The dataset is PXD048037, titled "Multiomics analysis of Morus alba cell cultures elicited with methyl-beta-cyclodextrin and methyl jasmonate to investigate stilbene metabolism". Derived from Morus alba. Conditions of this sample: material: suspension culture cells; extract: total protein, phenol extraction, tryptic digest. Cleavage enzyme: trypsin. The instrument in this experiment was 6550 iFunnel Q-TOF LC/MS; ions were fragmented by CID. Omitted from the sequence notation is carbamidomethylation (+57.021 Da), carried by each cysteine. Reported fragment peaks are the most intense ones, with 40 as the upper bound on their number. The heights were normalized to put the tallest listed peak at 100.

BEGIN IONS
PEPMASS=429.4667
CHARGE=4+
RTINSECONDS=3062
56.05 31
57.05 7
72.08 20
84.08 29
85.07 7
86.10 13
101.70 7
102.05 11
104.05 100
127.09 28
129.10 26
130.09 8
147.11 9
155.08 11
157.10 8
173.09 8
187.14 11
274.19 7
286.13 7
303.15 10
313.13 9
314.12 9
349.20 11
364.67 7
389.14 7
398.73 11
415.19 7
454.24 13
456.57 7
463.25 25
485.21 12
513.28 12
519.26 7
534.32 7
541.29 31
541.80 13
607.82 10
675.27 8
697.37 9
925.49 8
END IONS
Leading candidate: EAMK(carb)MGVEVYHHLK
Conf.: unlikely
Precursor neutral mass: 1713.838 Da
Peak annotations: 147.11 [y(1)+], 534.32 [y(4)+], 697.37 [y(5)+], 398.73 [y(6)++], 925.49 [y(7)+], 463.25 [y(7)++], 541.29 [y(9)++], 129.10 [y(1)-H2O+], 130.09 [y(1)-NH3+], 454.24 [y(7)-H2O++], 314.12 [b(3)-H2O+], 485.21 [b(4)-H2O+], 102.05 [a(1)+], 173.09 [a(2)+], 157.10 [GV internal], 72.08 [Imm-V], 84.08 [Imm-K-NH3], 86.10 [Imm-L/I], 104.05 [Imm-M]